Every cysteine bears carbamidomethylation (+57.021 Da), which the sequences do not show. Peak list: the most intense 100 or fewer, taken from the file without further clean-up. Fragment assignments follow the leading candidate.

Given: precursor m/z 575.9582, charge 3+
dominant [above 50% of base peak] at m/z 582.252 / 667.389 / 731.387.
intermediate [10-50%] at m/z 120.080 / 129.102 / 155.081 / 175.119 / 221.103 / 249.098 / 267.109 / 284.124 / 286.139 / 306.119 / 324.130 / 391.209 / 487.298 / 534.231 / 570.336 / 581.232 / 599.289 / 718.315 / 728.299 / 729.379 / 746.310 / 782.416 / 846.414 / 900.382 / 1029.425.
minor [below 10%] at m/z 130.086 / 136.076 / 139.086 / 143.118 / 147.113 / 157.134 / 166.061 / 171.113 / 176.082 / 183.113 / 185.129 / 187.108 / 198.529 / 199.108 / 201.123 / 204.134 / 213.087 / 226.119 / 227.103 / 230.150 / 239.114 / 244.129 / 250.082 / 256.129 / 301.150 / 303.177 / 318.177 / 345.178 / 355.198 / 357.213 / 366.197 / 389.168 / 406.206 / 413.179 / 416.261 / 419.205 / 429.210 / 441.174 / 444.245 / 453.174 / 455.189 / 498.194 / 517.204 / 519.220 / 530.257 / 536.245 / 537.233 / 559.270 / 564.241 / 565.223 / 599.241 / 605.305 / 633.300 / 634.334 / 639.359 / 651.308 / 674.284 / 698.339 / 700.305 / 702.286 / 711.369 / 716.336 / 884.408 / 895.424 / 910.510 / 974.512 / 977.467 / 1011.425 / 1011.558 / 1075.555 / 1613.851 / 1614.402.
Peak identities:
* 667.389 = y6-CH4SO
* 731.387 = y6
* 249.098 = b2-H2O
* 267.109 = b2
* 487.298 = y4
* 534.231 = b5-H2O
* 782.416 = y7-CH4SO
* 846.414 = y7
* 286.139 = int GID
* 306.119 = b3-H2O
* 175.119 = y1
* 570.336 = y5-CH4SO
* 324.130 = b3
* 1011.558 = y9-CH4SO
* 1075.555 = y9
* 910.510 = y8-CH4SO
* 634.334 = y5
* 416.261 = y3
* 633.300 = b6-H2O
* 651.308 = b6
* 239.114 = a2
* 366.197 = y6++
* 419.205 = b4-H2O
* 345.178 = int TKD
* 303.177 = y2
* 974.512 = y8
* 444.245 = int DVTK
* 977.467 = b9-H2O
Likeliest peptide: EHGIDVTKDPM(+15.99)ALQR (99%)
PTMs: oxidation on M11; Molecular formula: C72H120N22O25S; Theoretical neutral mass: 1724.8516 Da; Precursor mass error: +0.7 ppm; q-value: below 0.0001; Protein: Putative heat shock protein 70 (Hsp70) (A0A3Q0KK62); Residues: 270-284

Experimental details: The sample comes from Schistosoma mansoni. The digest was prepared with trypsin.